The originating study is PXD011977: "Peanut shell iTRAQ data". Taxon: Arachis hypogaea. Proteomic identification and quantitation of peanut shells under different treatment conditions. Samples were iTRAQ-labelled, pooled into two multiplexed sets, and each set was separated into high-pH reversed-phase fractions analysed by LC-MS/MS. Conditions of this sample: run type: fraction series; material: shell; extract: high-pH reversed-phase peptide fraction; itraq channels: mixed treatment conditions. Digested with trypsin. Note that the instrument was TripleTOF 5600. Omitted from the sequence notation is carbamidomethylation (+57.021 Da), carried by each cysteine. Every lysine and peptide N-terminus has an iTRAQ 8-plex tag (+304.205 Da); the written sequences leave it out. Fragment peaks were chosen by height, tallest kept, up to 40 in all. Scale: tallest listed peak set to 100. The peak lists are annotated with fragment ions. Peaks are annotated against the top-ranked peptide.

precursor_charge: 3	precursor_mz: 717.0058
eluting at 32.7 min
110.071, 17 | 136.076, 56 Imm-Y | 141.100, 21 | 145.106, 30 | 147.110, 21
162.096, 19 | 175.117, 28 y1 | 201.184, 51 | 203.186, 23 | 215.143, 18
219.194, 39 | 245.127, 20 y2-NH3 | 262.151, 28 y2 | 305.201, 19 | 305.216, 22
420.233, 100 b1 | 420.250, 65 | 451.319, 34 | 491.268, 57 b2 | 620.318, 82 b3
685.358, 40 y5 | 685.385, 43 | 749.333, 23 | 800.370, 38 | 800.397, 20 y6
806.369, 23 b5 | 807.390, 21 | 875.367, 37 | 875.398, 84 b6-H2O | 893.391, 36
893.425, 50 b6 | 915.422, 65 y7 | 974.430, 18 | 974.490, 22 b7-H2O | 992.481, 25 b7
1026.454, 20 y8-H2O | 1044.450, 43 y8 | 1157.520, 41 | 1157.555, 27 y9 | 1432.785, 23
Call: DAEEGSVLEDDYFLSR (very strong)
Formula: C86[13C]7H141N22[15N]O35 | Matched intensity: 55% | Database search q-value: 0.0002 | Neutral mass: 2147.996 Da